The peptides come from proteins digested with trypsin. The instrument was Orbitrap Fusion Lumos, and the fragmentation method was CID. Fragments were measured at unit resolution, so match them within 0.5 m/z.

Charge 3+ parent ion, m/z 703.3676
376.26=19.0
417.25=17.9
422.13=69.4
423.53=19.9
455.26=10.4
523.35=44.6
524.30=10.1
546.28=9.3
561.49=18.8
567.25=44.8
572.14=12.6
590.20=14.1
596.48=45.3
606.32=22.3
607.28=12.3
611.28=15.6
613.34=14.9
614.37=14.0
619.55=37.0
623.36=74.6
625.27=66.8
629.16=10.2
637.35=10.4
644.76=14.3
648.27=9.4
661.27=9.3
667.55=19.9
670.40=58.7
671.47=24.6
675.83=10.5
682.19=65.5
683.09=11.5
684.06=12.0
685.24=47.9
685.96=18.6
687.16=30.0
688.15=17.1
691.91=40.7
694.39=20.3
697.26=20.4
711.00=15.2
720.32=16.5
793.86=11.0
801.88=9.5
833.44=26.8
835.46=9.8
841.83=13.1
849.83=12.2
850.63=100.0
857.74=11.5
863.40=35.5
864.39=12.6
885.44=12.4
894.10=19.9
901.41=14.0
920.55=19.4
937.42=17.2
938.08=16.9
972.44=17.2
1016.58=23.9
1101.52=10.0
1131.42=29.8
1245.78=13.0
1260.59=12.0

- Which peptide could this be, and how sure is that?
  - YASSPK(+229.16)PNNSYM(+15.99)FK(+229.16) (0.99)

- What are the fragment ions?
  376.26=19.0 [y1]
417.25=17.9 [y4++]
422.13=69.4 [none]
423.53=19.9 [none]
455.26=10.4 [none]
523.35=44.6 [y2]
524.30=10.1 [y2 isotope]
546.28=9.3 [none]
561.49=18.8 [none]
567.25=44.8 [none]
572.14=12.6 [none]
590.20=14.1 [none]
596.48=45.3 [y11+++]
606.32=22.3 [none]
607.28=12.3 [none]
611.28=15.6 [none]
613.34=14.9 [none]
614.37=14.0 [none]
619.55=37.0 [none]
623.36=74.6 [y8++]
625.27=66.8 [none]
629.16=10.2 [none]
637.35=10.4 [none]
644.76=14.3 [none]
648.27=9.4 [none]
661.27=9.3 [none]
667.55=19.9 [none]
670.40=58.7 [y3]
671.47=24.6 [y3 isotope]
675.83=10.5 [none]
682.19=65.5 [none]
683.09=11.5 [none]
684.06=12.0 [none]
685.24=47.9 [none]
685.96=18.6 [none]
687.16=30.0 [none]
688.15=17.1 [none]
691.91=40.7 [none]
694.39=20.3 [none]
697.26=20.4 [none]
711.00=15.2 [b11-H2O++]
720.32=16.5 [b11++]
793.86=11.0 [none]
801.88=9.5 [y9++]
833.44=26.8 [y4]
835.46=9.8 [a6]
841.83=13.1 [none]
849.83=12.2 [none]
850.63=100.0 [y10++]
857.74=11.5 [none]
863.40=35.5 [b6]
864.39=12.6 [b6 isotope]
885.44=12.4 [none]
894.10=19.9 [y11++]
901.41=14.0 [none]
920.55=19.4 [y5]
937.42=17.2 [y12++]
938.08=16.9 [none]
972.44=17.2 [none]
1016.58=23.9 [none]
1101.52=10.0 [none]
1131.42=29.8 [none]
1245.78=13.0 [none]
1260.59=12.0 [none]

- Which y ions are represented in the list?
  y1, y2, y3, y4, y5, y8, y9, y10, y11 and y12.

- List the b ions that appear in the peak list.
  b6 and b11.

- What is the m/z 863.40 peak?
  The identity of the m/z 863.40 peak is b6: the first 6 residues (YASSPK), charge 1+.

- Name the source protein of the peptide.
  Glucocorticoid-induced transcript 1 protein (GLCCI1, Q86VQ1), residues 403 to 416.